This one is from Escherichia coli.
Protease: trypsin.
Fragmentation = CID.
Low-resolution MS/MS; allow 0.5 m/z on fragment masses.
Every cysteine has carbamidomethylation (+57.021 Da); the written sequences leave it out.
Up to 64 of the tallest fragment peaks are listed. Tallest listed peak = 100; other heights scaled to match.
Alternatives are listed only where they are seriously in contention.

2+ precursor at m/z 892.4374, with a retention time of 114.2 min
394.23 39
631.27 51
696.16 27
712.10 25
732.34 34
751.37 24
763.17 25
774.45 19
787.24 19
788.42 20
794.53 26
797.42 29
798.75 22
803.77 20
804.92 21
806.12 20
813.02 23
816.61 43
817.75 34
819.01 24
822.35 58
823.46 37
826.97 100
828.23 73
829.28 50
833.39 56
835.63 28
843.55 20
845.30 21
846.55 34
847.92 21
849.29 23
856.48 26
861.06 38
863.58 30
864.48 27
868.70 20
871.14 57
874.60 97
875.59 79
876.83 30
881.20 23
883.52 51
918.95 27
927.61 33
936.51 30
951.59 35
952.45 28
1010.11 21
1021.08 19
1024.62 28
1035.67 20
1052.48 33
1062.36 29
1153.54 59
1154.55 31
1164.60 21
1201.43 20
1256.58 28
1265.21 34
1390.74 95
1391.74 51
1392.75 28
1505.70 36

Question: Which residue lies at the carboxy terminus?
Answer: L/I, that is, leucine or isoleucine.

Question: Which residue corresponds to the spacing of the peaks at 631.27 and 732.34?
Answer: Gap 101.07: threonine (T), residue mass 101.05.

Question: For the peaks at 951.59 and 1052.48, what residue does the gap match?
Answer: That is a gap of 100.89, so it matches threonine (T) (residue mass 101.05).

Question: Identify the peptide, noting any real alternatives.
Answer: LM(+15.99)EQITTSDELIDFL
P(correct): 99%

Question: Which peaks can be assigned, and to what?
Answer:
1390.74  b12
1153.54  y10
833.39  b7
1391.74  b12 M+1
883.52  precursor-H2O++
631.27  b5
394.23  y3
1505.70  b13
951.59  y8
732.34  b6
1052.48  y9
1154.55  y10 M+1
1164.60  b10

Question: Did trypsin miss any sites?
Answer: It has none.

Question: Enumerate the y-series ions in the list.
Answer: y3, y8, y9 and y10.

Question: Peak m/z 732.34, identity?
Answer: Ion: b6. m/z: 732.34. Corresponds to the first 6 residues (LMEQIT), charge 1+.